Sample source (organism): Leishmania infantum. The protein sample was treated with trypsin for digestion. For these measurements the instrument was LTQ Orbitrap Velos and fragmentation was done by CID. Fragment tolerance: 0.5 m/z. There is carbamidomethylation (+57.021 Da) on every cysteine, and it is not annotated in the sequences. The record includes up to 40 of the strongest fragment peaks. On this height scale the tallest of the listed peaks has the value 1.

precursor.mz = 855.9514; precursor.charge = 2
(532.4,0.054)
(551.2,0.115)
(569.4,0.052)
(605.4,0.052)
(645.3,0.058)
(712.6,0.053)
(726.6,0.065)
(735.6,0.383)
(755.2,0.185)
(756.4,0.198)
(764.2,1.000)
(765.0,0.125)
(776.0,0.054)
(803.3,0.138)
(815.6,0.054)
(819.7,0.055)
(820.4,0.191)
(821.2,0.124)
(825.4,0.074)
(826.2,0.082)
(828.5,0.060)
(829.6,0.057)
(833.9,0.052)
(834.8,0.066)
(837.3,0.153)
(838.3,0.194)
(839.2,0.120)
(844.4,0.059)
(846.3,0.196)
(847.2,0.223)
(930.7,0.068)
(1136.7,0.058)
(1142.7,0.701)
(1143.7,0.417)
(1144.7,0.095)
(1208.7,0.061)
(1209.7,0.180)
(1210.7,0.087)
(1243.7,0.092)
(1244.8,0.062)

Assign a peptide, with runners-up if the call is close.
AIGPETPDGEVLNVATK
Estimated probability: 99%

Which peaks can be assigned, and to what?
532.4 (y5), 645.3 (y6), 930.7 (y9), 1142.7 (y11), 1243.7 (y12), 735.6 (y14²⁺), 764.2 (y15²⁺), 569.4 (b6), 838.3 (b9), 551.2 (b6-H2O), 820.4 (b9-H2O or y16²⁺), 847.2 (p-H2O²⁺), 839.2 (b9+i), 1143.7 (y11+i), 1244.8 (y12+i)